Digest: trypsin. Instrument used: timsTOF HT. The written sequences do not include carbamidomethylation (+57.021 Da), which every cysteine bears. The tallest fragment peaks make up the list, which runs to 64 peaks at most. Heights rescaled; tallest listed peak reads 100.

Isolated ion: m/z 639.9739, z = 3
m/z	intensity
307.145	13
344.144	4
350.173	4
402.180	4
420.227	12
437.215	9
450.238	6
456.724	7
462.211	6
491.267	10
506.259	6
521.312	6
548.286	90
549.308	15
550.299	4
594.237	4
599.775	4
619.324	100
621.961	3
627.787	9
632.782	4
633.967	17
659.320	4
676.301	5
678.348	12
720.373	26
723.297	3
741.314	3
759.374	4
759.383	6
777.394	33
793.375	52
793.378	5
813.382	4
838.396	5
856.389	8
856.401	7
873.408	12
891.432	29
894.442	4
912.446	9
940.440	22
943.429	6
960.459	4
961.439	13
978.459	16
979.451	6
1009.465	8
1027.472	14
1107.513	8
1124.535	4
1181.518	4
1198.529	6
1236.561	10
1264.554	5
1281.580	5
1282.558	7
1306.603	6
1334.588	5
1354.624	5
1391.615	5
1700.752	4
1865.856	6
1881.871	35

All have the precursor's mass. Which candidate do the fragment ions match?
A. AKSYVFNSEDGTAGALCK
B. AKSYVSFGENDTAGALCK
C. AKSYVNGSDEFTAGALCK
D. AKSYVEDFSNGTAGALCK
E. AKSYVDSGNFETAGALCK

Answer D: AKSYVEDFSNGTAGALCK. Count the b and y ions that match: 11 for A, 11 for B, 10 for C, 17 for D and 11 for E.

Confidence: 99%
What each peak is:
m/z 307.145: y(2)
m/z 344.144: internal VED
m/z 350.173: internal SYV
m/z 402.180: internal GALC
m/z 420.227: y(3)
m/z 437.215: y(9)-H2O++
m/z 450.238: b(4)
m/z 462.211: b(8)-NH3++
m/z 491.267: y(4)
m/z 521.312: a(5)
m/z 548.286: y(5)
m/z 549.308: b(5)
m/z 599.775: b(11)++
m/z 619.324: y(6)
m/z 633.967: precursor-H2O+++
m/z 676.301: y(13)-H2O++
m/z 678.348: b(6)
m/z 720.373: y(7)
m/z 759.383: y(8)-H2O
m/z 777.394: y(8)
m/z 793.375: b(7)
m/z 891.432: y(9)
m/z 912.446: a(8)
m/z 940.440: b(8)
m/z 960.459: y(10)-H2O
m/z 961.439: y(10)-NH3
m/z 978.459: y(10)
m/z 1009.465: b(9)-H2O
m/z 1027.472: b(9)
m/z 1107.513: y(11)-H2O
m/z 1181.518: b(11)-NH3
m/z 1198.529: b(11)
m/z 1281.580: b(12)-H2O
m/z 1282.558: b(12)-NH3
m/z 1700.752: y(16)-H2O